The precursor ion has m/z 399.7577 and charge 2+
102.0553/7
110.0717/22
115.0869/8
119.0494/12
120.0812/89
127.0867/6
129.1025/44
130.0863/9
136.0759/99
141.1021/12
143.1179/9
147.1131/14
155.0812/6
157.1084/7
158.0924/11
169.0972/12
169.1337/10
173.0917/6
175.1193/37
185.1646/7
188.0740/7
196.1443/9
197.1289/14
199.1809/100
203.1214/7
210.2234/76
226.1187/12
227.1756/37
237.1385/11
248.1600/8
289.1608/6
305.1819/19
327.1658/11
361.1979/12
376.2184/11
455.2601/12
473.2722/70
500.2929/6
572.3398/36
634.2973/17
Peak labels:
147.11,y1 +K
248.16,y2 +T
305.18,y3 +G
376.22,y4 +A
473.27,y5 +P
237.14,y5++
572.34,y6 +V
227.18,b2 +II
129.10,y1-H2O
130.09,y1-NH3
455.26,y5-H2O
199.18,a2
226.12,int PAG
327.17,int PAGT
Ranked matches:
  IIVPAGTK: 0.99
Molecular formula: C37H67N9O10
Calculated monoisotopic mass: 797.5011 Da
Precursor mass error: -0.3 ppm
Cleavages seen: 6 of 7
Observed mass: 797.501 Da
Order taken from the database: none

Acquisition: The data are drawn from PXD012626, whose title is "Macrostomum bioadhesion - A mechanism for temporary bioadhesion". Sample source (organism): Macrostomum lignano. Experimental condition: strain: DV1. enzyme=trypsin. Acquisition: HCD on Q Exactive.